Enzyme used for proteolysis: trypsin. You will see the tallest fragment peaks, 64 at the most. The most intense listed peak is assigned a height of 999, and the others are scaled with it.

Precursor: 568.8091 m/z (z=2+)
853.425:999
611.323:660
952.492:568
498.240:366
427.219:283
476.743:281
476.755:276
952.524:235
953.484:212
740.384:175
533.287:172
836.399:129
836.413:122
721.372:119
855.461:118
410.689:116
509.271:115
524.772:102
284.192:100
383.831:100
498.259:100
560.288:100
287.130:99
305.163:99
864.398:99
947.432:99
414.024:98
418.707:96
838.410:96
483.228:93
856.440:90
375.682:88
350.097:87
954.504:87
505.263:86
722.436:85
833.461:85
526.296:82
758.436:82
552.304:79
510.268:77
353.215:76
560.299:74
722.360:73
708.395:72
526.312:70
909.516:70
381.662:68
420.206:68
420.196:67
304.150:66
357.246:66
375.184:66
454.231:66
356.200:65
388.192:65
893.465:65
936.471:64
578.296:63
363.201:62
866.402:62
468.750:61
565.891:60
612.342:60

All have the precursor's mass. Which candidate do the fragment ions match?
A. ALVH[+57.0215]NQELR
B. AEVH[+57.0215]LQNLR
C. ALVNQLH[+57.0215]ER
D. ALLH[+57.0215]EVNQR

Answer: C
Matches among the b and y ions: 6 for A, 1 for B, 10 for C and 4 for D.

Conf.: 85%
What each peak is: 498.240 is y3+ +H[+57.0215]ER | 611.323 is y4+ +L | 853.425 is y6+ +NQ | 427.219 is y6++ | 952.492 is y7+ +V | 476.755 is y7++ | 533.287 is y8++ +L | 284.192 is b3+ +ALV | 526.296 is b5+ +NQ | 833.461 is b7+ +LH[+57.0215] | 287.130 is y2-NH3+ | 721.372 is y5-H2O+ | 722.360 is y5-NH3+ | 836.399 is y6-NH3+ | 418.707 is y6-NH3++ | 524.772 is y8-NH3++ | 509.271 is b5-NH3+ | 560.299 is precursor-NH3++